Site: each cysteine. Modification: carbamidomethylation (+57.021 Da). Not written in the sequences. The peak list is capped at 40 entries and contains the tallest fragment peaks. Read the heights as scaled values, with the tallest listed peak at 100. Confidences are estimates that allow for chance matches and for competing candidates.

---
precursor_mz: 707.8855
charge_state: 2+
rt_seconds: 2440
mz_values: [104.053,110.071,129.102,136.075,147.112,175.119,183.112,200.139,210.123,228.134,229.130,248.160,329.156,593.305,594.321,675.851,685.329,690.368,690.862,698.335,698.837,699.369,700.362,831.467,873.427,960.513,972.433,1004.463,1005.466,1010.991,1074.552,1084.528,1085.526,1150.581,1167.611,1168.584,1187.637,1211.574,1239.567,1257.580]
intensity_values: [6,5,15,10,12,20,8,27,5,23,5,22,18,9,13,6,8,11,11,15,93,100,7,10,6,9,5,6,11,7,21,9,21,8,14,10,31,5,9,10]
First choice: QVLNEANRIETK
Reliability: firm
Modified residues: none
Calculated mass: 1413.7576 Da
Precursor mass error: -0.8 ppm
Intensity explained: 48%
Bond coverage: 6 of 11
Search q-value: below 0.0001
Source protein: Restriction endonuclease (DWX27_07580, A0AAQ0RTW8)
Position in protein: 321-332
Species: Bacteroides intestinalis
Peaks accounted for:
147.112 y1
248.160 y2
831.467 y7
960.513 y8
1074.552 y9
1187.637 y10
594.321 y10(2+)
228.134 b2
1167.611 b10
129.102 y1-H2O
210.123 b2-H2O
1150.581 b10-NH3
200.139 a2
699.369 precursor-NH3(2+)

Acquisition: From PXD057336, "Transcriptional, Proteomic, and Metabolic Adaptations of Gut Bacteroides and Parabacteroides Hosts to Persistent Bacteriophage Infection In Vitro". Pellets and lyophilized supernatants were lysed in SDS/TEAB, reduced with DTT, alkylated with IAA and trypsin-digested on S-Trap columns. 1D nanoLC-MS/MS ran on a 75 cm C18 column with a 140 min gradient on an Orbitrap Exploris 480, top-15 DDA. The peptides result from digestion with trypsin. Instrument: Orbitrap Exploris 480 (fragmentation by HCD).